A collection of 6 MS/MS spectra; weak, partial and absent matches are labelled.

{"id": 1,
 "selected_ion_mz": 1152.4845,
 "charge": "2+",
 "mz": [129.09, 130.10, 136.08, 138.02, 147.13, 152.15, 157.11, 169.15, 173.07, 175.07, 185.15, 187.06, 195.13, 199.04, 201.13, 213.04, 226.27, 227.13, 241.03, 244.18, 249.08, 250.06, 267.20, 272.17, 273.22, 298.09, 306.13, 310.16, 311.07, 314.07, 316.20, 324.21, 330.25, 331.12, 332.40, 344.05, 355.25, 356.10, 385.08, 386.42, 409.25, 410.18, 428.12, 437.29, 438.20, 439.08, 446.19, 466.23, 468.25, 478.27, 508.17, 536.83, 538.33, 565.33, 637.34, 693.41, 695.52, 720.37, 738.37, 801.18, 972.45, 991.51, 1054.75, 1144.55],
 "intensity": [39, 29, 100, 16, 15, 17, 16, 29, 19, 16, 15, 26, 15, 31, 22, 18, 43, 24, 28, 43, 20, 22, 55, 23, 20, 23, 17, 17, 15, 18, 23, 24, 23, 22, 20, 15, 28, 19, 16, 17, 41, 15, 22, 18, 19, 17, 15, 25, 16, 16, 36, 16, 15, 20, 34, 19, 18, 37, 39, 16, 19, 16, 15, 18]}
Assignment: unknown

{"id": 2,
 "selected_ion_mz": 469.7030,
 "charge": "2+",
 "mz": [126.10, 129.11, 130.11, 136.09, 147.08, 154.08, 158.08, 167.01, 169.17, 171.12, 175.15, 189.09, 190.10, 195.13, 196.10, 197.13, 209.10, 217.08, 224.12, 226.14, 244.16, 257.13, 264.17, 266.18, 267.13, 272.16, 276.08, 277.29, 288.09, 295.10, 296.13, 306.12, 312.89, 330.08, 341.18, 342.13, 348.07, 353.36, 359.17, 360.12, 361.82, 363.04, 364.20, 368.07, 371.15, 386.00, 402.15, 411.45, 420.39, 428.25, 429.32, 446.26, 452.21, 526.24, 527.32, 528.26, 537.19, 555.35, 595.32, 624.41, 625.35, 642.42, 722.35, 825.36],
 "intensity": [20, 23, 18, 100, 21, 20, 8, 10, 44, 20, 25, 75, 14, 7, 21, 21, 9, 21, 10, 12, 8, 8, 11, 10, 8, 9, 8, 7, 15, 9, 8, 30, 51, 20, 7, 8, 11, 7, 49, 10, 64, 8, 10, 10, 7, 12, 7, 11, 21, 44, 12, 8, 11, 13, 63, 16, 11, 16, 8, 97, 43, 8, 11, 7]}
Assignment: SEPVS(+79.97)PSR (95%)
What each peak is: y1 at 175.15 | y3 at 359.17 | y4 at 526.24 | y6 at 722.35 | y6++ at 361.82 | b2 at 217.08 | y1-NH3 at 158.08 | y2-H2O at 244.16 | y3-H2O at 341.18 | y3-NH3 at 342.13 | y4-H3PO4 at 428.25 | y5-H3PO4 at 527.32 | y6-H3PO4 at 624.41 | a2 at 189.09 | y3 isotope at 360.12 | y4-H3PO4 isotope at 429.32 | y5-H3PO4 isotope at 528.26

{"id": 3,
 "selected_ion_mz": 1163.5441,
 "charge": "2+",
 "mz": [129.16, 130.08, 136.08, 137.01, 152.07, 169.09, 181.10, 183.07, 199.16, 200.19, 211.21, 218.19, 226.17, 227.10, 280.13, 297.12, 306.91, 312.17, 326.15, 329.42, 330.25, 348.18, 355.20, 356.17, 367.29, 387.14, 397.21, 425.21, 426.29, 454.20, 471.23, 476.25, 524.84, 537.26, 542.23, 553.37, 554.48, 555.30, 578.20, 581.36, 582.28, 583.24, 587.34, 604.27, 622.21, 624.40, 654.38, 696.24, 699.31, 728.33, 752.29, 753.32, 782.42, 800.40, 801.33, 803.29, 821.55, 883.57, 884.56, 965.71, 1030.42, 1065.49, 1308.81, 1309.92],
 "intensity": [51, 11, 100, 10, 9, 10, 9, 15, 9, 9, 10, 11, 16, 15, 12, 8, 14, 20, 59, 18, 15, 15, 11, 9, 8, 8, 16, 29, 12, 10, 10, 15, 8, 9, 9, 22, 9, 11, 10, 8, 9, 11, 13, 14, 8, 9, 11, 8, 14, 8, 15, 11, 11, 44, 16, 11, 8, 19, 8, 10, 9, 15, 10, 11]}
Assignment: AKPLDVKS(+79.97)PEAQT(+79.97)PVQEEAK with an M+1 precursor (99%)
What each peak is: y2 at 218.19 | y4 at 476.25 | y5 at 604.27 | y7 at 800.40 | b3 at 297.12 | b6 at 624.40 | b7 at 752.29 | y1-H2O at 129.16 | y5-NH3 at 587.34 | y7-H2O at 782.42 | y8-H3PO4 at 883.57 | b2-NH3 at 183.07 | b3-NH3 at 280.13 | b8-H3PO4 at 821.55 | y7 isotope at 801.33 | y8-H3PO4 isotope at 884.56

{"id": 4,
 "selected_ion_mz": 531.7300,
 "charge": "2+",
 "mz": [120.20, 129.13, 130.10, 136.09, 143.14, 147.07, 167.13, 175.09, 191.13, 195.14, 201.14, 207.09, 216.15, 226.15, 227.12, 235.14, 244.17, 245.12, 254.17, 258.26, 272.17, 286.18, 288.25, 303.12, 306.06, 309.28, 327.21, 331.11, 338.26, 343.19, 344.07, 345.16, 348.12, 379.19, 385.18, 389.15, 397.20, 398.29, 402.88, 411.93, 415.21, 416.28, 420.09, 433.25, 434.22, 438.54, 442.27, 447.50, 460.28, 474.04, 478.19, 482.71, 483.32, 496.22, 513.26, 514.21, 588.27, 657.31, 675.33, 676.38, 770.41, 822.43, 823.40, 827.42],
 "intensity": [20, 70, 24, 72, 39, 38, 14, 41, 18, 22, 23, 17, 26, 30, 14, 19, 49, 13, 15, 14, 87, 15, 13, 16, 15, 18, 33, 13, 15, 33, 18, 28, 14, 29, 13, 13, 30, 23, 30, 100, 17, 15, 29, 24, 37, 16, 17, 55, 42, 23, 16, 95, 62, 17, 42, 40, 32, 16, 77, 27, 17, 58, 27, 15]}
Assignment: AAFS(+79.97)KDESK (70%); AAFSKDES(+79.97)K (25%)
Same sequence; the site is what is uncertain.
What each peak is, taking the likeliest candidate: y1 at 147.07 | y4 at 478.19 | y8++ at 496.22 | b2 at 143.14 | y1-H2O at 129.13 | y2-H2O at 216.15 | y3-H2O at 345.16 | y6-H3PO4 at 675.33 | y7-H3PO4 at 822.43 | y7-H3PO4++ at 411.93 | y8-H3PO4++ at 447.50 | b3-H2O at 272.17 | b5-H3PO4++ at 244.17 | precursor-H3PO4++ at 482.71 | imm(F) at 120.20 | y6-H3PO4 isotope at 676.38 | y7-H3PO4 isotope at 823.40

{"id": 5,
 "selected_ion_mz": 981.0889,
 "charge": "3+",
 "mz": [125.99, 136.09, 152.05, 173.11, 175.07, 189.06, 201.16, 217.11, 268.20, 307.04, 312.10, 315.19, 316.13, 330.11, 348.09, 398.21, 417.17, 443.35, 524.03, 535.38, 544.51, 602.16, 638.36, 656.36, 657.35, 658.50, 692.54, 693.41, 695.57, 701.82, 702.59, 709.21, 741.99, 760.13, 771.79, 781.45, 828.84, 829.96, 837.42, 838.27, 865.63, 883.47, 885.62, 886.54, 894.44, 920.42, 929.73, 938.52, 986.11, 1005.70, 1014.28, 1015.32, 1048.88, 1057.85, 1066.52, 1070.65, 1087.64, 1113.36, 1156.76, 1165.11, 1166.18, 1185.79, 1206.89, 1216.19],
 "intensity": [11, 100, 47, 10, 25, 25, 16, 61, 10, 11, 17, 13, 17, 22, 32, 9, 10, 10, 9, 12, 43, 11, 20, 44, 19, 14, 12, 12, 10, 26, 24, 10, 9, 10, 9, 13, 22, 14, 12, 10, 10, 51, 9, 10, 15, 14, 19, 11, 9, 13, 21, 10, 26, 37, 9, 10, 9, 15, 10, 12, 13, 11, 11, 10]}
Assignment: no reliable match

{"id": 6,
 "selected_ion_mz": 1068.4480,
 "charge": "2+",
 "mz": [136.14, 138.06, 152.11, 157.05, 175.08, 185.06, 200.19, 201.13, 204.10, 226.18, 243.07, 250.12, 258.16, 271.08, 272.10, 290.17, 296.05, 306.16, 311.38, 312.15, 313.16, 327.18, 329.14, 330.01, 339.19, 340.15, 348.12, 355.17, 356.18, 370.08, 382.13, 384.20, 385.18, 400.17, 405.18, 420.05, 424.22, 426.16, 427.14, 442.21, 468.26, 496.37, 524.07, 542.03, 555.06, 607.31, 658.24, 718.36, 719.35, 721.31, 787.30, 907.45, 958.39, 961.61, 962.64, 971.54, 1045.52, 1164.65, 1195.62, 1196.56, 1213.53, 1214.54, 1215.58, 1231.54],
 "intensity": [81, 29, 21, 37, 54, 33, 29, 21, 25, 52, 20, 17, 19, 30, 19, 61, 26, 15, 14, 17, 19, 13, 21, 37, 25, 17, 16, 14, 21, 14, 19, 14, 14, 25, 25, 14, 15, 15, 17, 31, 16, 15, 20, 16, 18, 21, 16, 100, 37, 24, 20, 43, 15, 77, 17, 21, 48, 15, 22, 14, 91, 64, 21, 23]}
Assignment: LAAGAESPQPASGNS(+79.97)PSEDDR (95%)
What each peak is: y1 at 175.08 | y2 at 290.17 | y3 at 405.18 | y6 at 718.36 | b2 at 185.06 | b4 at 313.16 | b5 at 384.20 | y7-H3PO4 at 787.30 | y9-H3PO4 at 958.39 | y10-H3PO4 at 1045.52 | y12-H3PO4 at 1213.53 | a2 at 157.05 | a5 at 356.18 | y6 isotope at 719.35

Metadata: Species: Mus musculus. Instrument used: Orbitrap Fusion Lumos. Fragment tolerance: 0.5 m/z.